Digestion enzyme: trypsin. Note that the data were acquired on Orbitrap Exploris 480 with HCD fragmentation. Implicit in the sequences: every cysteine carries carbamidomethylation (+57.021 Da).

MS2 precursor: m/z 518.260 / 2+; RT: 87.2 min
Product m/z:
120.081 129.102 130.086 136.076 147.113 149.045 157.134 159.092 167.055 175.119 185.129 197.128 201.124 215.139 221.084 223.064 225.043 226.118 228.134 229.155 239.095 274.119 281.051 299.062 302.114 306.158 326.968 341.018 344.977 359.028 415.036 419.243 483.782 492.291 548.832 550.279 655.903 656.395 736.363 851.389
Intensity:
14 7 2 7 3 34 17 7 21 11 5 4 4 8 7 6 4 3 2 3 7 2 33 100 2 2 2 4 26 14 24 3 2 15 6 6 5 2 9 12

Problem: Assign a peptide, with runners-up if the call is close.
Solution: ALDWMLMR
Confidence in the match: confident
Other candidates: none

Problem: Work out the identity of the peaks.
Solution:
| m/z | ion |
|---|---|
| 157.134 | a2 |
| 159.092 | immonium W |
| 175.119 | y1 |
| 185.129 | b2 |
| 306.158 | y2 |
| 419.243 | y3 |
| 550.279 | y4 |
| 736.363 | y5 |
| 851.389 | y6 |

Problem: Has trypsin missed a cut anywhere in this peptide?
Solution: Count: 0.